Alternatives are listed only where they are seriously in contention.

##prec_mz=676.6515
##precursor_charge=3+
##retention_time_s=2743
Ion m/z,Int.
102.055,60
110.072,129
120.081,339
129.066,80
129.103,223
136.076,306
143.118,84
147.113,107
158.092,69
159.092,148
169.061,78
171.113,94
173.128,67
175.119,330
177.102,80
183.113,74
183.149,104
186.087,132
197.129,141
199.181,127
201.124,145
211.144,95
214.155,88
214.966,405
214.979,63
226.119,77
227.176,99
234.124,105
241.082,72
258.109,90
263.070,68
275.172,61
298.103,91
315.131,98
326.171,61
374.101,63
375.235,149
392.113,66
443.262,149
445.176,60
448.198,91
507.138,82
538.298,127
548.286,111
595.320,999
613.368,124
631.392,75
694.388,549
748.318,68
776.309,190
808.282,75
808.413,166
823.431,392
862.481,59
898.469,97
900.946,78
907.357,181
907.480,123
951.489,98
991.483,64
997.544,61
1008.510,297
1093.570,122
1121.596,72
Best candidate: VADEM[Oxidation]DVMLGQEVGYSIR
Chance of being right: 0.90
Other candidates: VADEMDVM[Oxidation]LGQEVGYSIR - 0.05
Modified residues: oxidation on M5
Formula: C85H138N22O31S2
Theoretical neutral mass: 2026.9340 Da
Error: -0.6 ppm
Matched intensity: 55%
Backbone bonds with an ion: 11 of 17
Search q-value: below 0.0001
Residues whose order the peaks leave open: V1-A2, D3-V7, S16-I17
Assignments (best match): 102.055 [imm. E], 136.076 [imm. Y], 143.118 [a2], 158.092 [y1-NH3], 171.113 [b2], 173.128 [internal SI-CO], 175.119 [y1], 183.113 [internal SI-H2O], 186.087 [internal GQ], 201.124 [internal SI], 258.109 [internal QE], 263.070 [internal M[Oxidation]D], 315.131 [internal GQE], 374.101 [internal DEM[Oxidation]-H2O], 375.235 [y3], 392.113 [internal DEM[Oxidation]], 507.138 [internal DEM[Oxidation]D], 538.298 [y4], 595.320 [y5], 694.388 [y6], 748.318 [a7], 776.309 [b7], 823.431 [y7], 907.357 [b8], 951.489 [y8], 991.483 [y9-NH3], 1008.510 [y9], 1121.596 [y10]

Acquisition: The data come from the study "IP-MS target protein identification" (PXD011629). Proteins were subjected to digestion with trypsin. The fragmentation method was HCD.